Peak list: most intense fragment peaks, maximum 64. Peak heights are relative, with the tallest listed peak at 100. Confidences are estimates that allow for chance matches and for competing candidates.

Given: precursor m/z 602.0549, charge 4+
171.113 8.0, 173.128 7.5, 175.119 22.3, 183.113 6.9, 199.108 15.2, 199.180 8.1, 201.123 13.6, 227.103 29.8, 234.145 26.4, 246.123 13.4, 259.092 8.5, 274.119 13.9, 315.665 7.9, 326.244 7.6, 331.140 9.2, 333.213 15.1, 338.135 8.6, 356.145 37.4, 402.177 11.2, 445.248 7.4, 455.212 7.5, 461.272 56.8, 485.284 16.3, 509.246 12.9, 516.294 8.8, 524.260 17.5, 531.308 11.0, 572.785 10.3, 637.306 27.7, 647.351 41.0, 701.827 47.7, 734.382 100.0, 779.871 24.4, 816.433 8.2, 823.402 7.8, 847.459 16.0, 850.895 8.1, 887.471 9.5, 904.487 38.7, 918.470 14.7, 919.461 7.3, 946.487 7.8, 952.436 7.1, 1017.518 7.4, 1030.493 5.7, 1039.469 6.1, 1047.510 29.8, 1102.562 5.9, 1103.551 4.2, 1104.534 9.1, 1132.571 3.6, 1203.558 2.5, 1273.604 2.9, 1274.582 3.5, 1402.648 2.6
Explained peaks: {"171.113": "internal-GI", "173.128": "internal-IS-28", "183.113": "b2-17", "199.108": "internal-EP-28", "201.123": "internal-IS", "227.103": "internal-EP", "234.145": "y2", "246.123": "internal-SW-28", "259.092": "internal-EE", "274.119": "internal-SW", "315.665": "y6-17^2+", "331.140": "internal-SWG", "333.213": "y3", "338.135": "internal-EPE-18", "356.145": "internal-EPE", "402.177": "internal-SWGA", "455.212": "internal-PEEV", "461.272": "y5", "524.260": "b9^2+", "572.785": "b10^2+", "637.306": "b11^2+", "647.351": "y6", "701.827": "b12^2+", "734.382": "y7", "779.871": "b14^2+", "847.459": "y8", "904.487": "y9", "918.470": "b8", "1047.510": "b9", "1273.604": "b11", "1402.648": "b12"}
Hits:
* KAFKEEGQEPEEVGISWGAVSK, probability 0.99
Modified residues: none | Formula: C107H165N27O36 | Monoisotopic mass: 2404.1911 Da | Precursor mass error: -0.2 ppm | Share of listed intensity explained: 77% | Bond coverage: 12 of 21 | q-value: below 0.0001 | Measured neutral mass: 2404.190 Da | Residues the ladder does not order: K1-Q8, G18-A19, S21-K22

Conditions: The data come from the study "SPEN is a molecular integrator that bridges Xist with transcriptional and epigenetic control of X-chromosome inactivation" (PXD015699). Species sampled: Mus musculus. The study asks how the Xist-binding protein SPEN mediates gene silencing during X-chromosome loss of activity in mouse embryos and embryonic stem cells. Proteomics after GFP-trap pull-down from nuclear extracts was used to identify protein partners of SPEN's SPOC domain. The protease used was trypsin. Spectra were recorded on Q Exactive HF-X using HCD fragmentation.